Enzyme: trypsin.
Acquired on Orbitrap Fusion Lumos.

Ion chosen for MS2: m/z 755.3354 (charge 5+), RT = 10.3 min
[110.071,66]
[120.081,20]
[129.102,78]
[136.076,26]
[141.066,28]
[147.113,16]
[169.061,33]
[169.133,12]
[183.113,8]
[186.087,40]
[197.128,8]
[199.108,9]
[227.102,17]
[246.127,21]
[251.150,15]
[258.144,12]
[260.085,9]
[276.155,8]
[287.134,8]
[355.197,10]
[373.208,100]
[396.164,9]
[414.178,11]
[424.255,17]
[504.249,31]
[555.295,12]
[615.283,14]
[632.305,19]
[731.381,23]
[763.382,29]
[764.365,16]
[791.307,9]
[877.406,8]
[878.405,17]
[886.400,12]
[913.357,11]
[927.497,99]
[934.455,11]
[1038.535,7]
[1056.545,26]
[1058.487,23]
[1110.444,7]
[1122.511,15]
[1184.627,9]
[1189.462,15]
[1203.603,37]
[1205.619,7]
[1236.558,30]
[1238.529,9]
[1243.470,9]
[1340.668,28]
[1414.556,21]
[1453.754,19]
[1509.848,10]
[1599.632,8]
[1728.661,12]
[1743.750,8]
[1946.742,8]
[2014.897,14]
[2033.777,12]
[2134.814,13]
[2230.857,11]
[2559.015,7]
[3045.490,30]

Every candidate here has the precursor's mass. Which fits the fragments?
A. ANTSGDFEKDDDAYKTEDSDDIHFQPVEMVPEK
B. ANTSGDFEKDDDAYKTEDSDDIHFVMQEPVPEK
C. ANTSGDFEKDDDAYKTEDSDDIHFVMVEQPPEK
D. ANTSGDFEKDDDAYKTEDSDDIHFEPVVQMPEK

Option D, ANTSGDFEKDDDAYKTEDSDDIHFEPVVQMPEK. Matched b and y ions: 13 for A, 13 for B, 13 for C and 17 for D.

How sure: 99%
What each peak is:
- 110.071: immonium H
- 120.081: immonium F
- 129.102: y1-H2O
- 136.076: immonium Y
- 147.113: y1
- 169.061: b2-NH3
- 169.133: int. PV-CO
- 186.087: b2
- 197.128: int. PV
- 199.108: int. EP-CO
- 227.102: int. EP
- 251.150: int. IH
- 258.144: y2-H2O
- 276.155: y2
- 287.134: b3
- 355.197: y3-H2O
- 373.208: y3
- 396.164: int. HFE-H2O
- 414.178: int. HFE
- 424.255: int. PVVQ
- 504.249: y4
- 555.295: int. PVVQM
- 615.283: y5-NH3
- 632.305: y5
- 731.381: y6
- 877.406: y15-NH3++
- 927.497: y8
- 1038.535: y9-H2O
- 1056.545: y9
- 1058.487: y18++
- 1122.511: y19++
- 1203.603: y10
- 1340.668: y11
- 1414.556: b25-H2O++
- 1453.754: y12
- 1743.750: y30++
- 2014.897: y17